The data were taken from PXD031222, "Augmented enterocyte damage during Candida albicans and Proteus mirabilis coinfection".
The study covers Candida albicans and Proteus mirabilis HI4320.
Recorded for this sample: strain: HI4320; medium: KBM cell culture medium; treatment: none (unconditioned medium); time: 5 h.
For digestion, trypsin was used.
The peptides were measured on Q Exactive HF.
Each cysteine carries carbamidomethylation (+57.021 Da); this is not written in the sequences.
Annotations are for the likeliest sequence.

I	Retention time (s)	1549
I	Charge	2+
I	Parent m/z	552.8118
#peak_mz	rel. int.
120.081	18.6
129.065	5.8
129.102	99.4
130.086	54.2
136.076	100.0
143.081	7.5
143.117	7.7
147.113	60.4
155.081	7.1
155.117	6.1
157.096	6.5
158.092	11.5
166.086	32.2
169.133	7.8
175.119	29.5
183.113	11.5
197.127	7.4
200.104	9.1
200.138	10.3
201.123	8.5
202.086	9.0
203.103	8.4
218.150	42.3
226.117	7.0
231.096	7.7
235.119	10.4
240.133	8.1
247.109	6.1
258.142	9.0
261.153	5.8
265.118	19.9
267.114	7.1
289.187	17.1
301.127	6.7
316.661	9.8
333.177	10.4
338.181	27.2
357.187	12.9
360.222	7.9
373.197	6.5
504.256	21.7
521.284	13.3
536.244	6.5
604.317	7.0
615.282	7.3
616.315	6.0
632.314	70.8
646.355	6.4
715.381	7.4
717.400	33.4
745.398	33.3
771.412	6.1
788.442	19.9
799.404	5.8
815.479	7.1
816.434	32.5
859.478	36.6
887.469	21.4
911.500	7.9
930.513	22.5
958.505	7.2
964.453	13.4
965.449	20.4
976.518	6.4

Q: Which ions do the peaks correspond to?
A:
y1 +K	147.113
y2 +A	218.150
y3 +A	289.187
y4 +A	360.222
b3 +REA	357.187
b4 +F	504.256
b5 +Q	632.314
b5++	316.661
b6 +L	745.398
b6++	373.197
b7 +A	816.434
b8 +A	887.469
b9 +A	958.505
y1-H2O	129.102
y1-NH3	130.086
y2-H2O	200.138
y2-NH3	201.123
y9-H2O	930.513
b5-NH3	615.282
b7-NH3	799.404
a5	604.317
a6	717.400
a7	788.442
a8	859.478
F immonium	120.081

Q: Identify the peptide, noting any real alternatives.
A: REAFQLAAAK - near certain, 99%

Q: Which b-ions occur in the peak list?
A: b3, b4, b5, b6, b7, b8 and b9.

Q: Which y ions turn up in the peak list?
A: y1, y2, y3 and y4.

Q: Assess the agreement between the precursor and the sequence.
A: Taking 552.8116 as the calculated m/z, the error equals +0.3 ppm.